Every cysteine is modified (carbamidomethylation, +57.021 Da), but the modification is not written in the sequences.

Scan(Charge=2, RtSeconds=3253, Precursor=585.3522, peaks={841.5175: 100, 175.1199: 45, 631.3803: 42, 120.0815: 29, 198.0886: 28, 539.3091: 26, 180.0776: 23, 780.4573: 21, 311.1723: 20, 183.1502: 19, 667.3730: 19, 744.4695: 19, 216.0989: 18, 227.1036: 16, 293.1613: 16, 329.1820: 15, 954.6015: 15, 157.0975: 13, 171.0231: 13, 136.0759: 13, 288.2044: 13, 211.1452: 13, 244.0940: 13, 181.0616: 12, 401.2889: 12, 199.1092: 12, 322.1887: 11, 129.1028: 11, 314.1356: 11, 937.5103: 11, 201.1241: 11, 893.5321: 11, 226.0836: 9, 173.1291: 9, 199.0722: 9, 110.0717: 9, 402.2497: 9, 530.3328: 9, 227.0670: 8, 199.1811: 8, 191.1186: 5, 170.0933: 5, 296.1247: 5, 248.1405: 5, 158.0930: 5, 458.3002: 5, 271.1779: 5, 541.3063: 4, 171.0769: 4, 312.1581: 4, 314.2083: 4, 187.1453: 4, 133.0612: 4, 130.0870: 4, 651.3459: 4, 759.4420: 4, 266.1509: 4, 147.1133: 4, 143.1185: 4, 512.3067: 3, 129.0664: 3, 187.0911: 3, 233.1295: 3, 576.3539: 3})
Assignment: QSLPLTEIIR (very high)
Calculated monoisotopic mass: 1168.6816 Da; Bonds covered: 8 of 9; Protein match: Signal transducer and activator of transcription 2 (STAT2, P52630); Position in protein: 637-646; Measured neutral mass: 1168.690 Da; Residues whose order the peaks leave open: Q1-S2
Fragment assignments:
175.1199	y1
288.2044	y2
401.2889	y3
530.3328	y4
631.3803	y5
744.4695	y6
841.5175	y7
954.6015	y8
216.0989	b2
329.1820	b3
158.0930	y1-17
271.1779	y2-17
198.0886	b2-18
199.0722	b2-17
311.1723	b3-18
312.1581	b3-17
173.1291	internal-SL-28
183.1502	internal-LP-28
201.1241	internal-SL
211.1452	internal-LP

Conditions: The sample material stems from Homo sapiens. Fragment ions were generated by HCD.